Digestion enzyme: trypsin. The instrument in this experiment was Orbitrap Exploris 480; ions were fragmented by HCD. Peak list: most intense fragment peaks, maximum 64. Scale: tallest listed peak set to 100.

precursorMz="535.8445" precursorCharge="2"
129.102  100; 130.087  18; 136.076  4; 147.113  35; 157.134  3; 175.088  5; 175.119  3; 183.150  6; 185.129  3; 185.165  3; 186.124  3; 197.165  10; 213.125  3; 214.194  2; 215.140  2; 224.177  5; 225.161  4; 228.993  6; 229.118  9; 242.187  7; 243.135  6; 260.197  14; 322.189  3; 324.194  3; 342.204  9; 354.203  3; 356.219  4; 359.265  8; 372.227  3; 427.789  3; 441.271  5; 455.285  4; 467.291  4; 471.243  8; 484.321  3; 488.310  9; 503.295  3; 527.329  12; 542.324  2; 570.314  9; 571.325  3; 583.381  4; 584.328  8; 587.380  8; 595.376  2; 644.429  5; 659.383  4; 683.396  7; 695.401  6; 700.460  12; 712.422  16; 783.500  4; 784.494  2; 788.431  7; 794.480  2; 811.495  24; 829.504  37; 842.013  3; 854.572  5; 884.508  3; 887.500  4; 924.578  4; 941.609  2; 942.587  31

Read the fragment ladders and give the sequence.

Neutral precursor mass: 1069.674 Da, from m/z 535.8445 at charge 2+.

y ladder, read from the C-terminal end, beginning with water plus a proton (19.018):
y1 147.113: +128.095 = K
y2 260.197: +113.084 = L/I
y3 359.265: +99.068 = V
y4 488.310: +129.045 = E
y5 587.380: +99.070 = V
y6 700.460: +113.080 = L/I
y7 829.504: +129.044 = E
y8 942.587: +113.083 = L/I
What is left from the last y ion to MH+: 128.09 = K

b series, N-terminal residue first, counted from a proton (1.007):
b2 242.187: +241.180 = a gap (could be K + L/I, in either order)
b4 484.321: +242.134 = a gap (could be E + L/I, or K + N, in either order)
b5 583.381: +99.060 = V
b6 712.422: +129.041 = E
b7 811.495: +99.073 = V
b8 924.578: +113.083 = L/I
From the final b ion to the full peptide (MH+, water subtracted): 128.09 = K

The match is the peptide KLELVEVIK. Its calculated mass is 1069.675 Da. The steps do not tell L from I, so the letters chosen there are not shown by the ladders.

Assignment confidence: secure, 99%
Fragment ions:
129.10  y1-H2O
130.09  y1-NH3
147.11  y1
214.19  a2
215.14  int. LE-CO
224.18  b2-H2O
225.16  b2-NH3
229.12  int. VE
242.19  b2
243.14  int. LE
260.20  y2
324.19  int. ELV-H2O
342.20  int. ELV
354.20  b3-NH3
356.22  int. LEL
359.27  y3
441.27  int. LVEV
455.29  int. LELV
467.29  b4-NH3
471.24  int. ELVE
484.32  b4
488.31  y4
527.33  precursor-NH3++
583.38  b5
587.38  y5
695.40  b6-NH3
700.46  y6
712.42  b6
783.50  a7
794.48  b7-NH3
811.50  b7
829.50  y7
924.58  b8
942.59  y8